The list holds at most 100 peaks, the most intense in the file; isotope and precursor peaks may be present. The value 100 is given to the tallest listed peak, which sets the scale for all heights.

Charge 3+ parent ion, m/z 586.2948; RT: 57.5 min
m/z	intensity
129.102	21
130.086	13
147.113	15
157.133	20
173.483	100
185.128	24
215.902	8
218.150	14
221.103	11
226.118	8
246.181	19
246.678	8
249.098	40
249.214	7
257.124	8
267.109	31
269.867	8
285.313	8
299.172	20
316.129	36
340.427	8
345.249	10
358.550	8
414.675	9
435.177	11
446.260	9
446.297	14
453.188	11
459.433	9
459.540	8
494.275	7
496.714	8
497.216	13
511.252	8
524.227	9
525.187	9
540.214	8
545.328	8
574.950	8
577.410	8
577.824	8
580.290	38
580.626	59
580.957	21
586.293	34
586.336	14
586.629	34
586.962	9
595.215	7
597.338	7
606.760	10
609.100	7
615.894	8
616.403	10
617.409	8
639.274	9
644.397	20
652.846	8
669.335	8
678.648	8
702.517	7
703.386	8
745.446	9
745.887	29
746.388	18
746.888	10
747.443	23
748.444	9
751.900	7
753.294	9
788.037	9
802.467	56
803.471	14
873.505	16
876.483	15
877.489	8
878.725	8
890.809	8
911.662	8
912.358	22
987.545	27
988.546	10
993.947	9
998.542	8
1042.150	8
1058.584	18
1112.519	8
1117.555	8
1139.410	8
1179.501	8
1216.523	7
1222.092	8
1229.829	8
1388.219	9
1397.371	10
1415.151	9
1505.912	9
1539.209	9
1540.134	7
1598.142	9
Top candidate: EHWANDKEMAVTVVK
ID confidence: 0.99
Mods: none
Monoisotopic mass: 1755.8614 Da
Species: Chlamydomonas reinhardtii
Neutral mass: 1755.863 Da
Assignments: 147.113 y1, 246.181 y2, 345.249 y3, 446.297 y4, 616.403 y6, 747.443 y7, 876.483 y8, 652.846 y12^2, 745.887 y13^2, 267.109 b2, 453.188 b3, 524.227 b4, 753.294 b6, 606.760 b10^2, 129.102 y1-18, 130.086 y1-17, 987.545 y9-17, 249.098 b2-18, 435.177 b3-18, 496.714 b8-18^2, 580.290 precursor-18^3, 586.293 precursor^3, 580.626 precursor-18^3 iso1, 580.957 precursor-18^3 iso2, 586.629 precursor^3 iso1, 586.962 precursor^3 iso2, 617.409 y6 iso1, 746.388 y13^2 iso1, 746.888 y13^2 iso2, 748.444 y7 iso1, 877.489 y8 iso1, 988.546 y9-17 iso1
Likely co-fragmented peptide: IANAGTVVVEAK/2 at m/z 586.34, with 185.128 b2, 218.150 y2, 299.172 b3, 446.260 y4, 545.328 y5, 644.397 y6, 745.446 y7, 802.467 y8, 873.505 y9, 1058.584 y11

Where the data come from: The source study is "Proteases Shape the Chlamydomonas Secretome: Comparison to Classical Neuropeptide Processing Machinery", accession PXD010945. Origin (species): Chlamydomonas reinhardtii. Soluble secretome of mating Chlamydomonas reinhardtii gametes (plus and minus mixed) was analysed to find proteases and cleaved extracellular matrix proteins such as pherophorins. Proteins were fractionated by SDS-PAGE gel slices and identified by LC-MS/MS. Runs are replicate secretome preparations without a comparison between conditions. Experimental condition: material: soluble secretome of mating gametes; extract: SDS-PAGE gel slice, tryptic digest. Proteolysis was carried out with trypsin. Run on Orbitrap Fusion, fragmented with HCD.